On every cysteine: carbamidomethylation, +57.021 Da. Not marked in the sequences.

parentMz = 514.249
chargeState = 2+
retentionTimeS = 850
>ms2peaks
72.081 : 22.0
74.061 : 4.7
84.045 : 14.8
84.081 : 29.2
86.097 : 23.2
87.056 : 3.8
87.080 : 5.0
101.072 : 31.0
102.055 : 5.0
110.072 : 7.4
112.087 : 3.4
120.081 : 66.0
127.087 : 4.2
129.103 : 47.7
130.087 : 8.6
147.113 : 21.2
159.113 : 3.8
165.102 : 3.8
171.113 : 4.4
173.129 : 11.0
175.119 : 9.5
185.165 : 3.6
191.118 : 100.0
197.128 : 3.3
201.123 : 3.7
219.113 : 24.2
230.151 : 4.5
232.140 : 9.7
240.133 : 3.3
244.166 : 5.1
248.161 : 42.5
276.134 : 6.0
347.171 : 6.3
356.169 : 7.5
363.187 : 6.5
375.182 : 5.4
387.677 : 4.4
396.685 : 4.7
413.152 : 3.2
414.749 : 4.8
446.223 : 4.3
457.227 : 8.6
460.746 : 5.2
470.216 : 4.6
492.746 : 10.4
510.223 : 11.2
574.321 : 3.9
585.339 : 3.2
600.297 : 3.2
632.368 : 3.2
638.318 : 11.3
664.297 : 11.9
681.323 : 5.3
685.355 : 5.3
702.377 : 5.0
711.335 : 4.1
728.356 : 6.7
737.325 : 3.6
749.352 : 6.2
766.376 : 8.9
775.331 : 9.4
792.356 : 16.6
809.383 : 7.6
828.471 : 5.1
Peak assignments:
y1 +K 147.113
y2 +T 248.161
y3 +D 363.187
y4 +M[Oxidation] 510.223
y5 +K[Carbamyl] 681.323
y6 +Q 809.383
b2 +AF 219.113
b3 +Q 347.171
y1-18 129.103
y1-17 130.087
y2-18 230.151
y4-64 446.223
y5-17 664.297
y6-17 792.356
y6-17(2+) 396.685
y7-17(2+) 470.216
a2 191.118
internal-FQ 276.134
Imm-T 74.061
Imm-Q-17 84.045
Imm-K-17 84.081
Imm-Q 101.072
Imm-F 120.081
ID: AFQK[Carbamyl]M[Oxidation]DTK
Confidence: probable
Modified residues: carbamylation on K4 and oxidation on M5
Calculated mass: 1026.4804 Da
Explained intensity: 65%
Bond coverage: 6 of 7
Protein match: Splicing factor 3B subunit 6 (SF3B6, Q9Y3B4)
Location: 97-104
Order taken from the database: A1-F2

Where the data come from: Derived from Homo sapiens. Experimental condition: treatment: bait: biotinylated LINC00955 RNA probe. Cleavage enzyme: trypsin. Setup: Q Exactive HF, HCD.